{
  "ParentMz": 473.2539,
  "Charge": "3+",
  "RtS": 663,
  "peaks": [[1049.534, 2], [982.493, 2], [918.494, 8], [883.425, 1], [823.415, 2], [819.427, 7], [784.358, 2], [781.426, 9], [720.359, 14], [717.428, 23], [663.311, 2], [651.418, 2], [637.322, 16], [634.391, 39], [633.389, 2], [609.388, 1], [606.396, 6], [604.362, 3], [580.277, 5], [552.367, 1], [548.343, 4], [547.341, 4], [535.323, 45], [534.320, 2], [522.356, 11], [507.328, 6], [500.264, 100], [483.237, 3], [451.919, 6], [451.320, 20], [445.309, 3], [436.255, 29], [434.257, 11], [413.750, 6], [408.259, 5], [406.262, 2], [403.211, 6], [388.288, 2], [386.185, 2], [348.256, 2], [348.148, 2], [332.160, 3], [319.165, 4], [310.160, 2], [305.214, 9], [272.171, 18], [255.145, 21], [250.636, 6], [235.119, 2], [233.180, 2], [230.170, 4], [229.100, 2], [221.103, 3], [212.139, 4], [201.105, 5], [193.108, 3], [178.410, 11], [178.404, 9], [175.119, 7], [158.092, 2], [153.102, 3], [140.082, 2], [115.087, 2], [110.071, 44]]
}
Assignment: [TMTpro]-MVVM[Oxidation]HPMPR
Est. probability: 0.99
PTMs: a TMTpro tag on the N-terminus and oxidation on M4
Chemical formula: C55[13C]7H105N15[15N]2O14S3
Monoisotopic mass: 1416.7365 Da
Precursor mass error: +2.4 ppm
Bonds covered: 8 of 8
Species: Homo sapiens
Measured neutral mass: 1416.740 Da
Assignments: {"y1+": 175.119, "y2+": 272.171, "y3+": 403.211, "y4+": 500.264, "y4++": 250.636, "y5+": 637.322, "y5++": 319.165, "y6+": 784.358, "y7+": 883.425, "y8+": 982.493, "b1+": 436.255, "b2+": 535.323, "b3+": 634.391, "b4+": 781.426, "y1-NH3+": 158.092, "y2-NH3+": 255.145, "y3-NH3+": 386.185, "y4-NH3+": 483.237, "y6-CH4SO+": 720.359, "y7-CH4SO+": 819.427, "y8-CH4SO+": 918.494, "b4-CH4SO+": 717.428, "a1+": 408.259, "a2+": 507.328, "a3+": 606.396, "precursor-CH4SO+++": 451.919, "internal PM-CO": 201.105, "internal PM": 229.100, "internal HP": 235.119, "Imm-H": 110.071, "cleaved tag": 305.214}

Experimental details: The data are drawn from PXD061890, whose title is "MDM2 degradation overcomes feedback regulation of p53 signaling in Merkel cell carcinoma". Sampled organism(s): Homo sapiens. The digesting enzyme was trypsin. Instrument: Orbitrap Fusion Lumos, HCD.